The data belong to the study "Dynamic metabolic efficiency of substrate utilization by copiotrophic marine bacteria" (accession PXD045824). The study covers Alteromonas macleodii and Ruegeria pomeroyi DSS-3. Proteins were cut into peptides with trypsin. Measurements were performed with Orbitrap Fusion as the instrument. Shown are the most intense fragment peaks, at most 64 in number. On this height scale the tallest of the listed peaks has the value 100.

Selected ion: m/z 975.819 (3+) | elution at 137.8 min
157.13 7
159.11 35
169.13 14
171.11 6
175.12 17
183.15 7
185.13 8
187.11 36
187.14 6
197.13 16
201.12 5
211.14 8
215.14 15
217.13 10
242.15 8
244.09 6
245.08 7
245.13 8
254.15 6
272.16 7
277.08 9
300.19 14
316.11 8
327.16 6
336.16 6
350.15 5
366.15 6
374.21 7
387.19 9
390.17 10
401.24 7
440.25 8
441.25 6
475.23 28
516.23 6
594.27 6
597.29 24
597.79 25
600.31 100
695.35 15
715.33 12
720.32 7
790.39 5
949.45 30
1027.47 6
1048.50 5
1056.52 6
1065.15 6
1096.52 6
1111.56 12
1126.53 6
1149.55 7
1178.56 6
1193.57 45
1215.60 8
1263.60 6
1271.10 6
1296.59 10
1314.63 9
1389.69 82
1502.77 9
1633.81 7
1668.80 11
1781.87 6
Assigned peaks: y1 +R 175.12, y3 +AQ 374.21, y5 +PE 600.31, y6 +D 715.33, y8 +PH 949.45, y8 2+ 475.23, y9 +F 1096.52, y10 +P 1193.57, y10 2+ 597.29, y12 +PV 1389.69, y12 2+ 695.35, y13 +I 1502.77, b2 +SV 187.11, b3 +L 300.19, b4 +T 401.24, b16 1633.81, b5-H2O 440.25, a2 159.11, internal-PV-CO 169.13, internal-GL 171.11, internal-IP-CO 183.15, internal-LT-CO 187.14, internal-PV 197.13, internal-IP 211.14, internal-LT 215.14, internal-DE 245.08, internal-MI 245.13, internal-LTG-H2O 254.15, internal-LTG 272.16, internal-DEA 316.11, internal-TSF 336.16, internal-PHD 350.15, internal-SFM 366.15, internal-PVPF 441.25, internal-PFPHD 594.27, y10 2+ isotope 597.79
First choice: SVLTGLDEAATSFMIPVPFPHDPEAQR
How sure: 99%
Molecular formula: C131H201N33O41S; Monoisotopic mass: 2924.4378 Da; Matched intensity: 75%; Cleavages seen: 13 of 26; Protein match: Phospholipid/glycerol acyltransferase domain-containing protein (SPO0716, Q5LVI5); Location: 136-162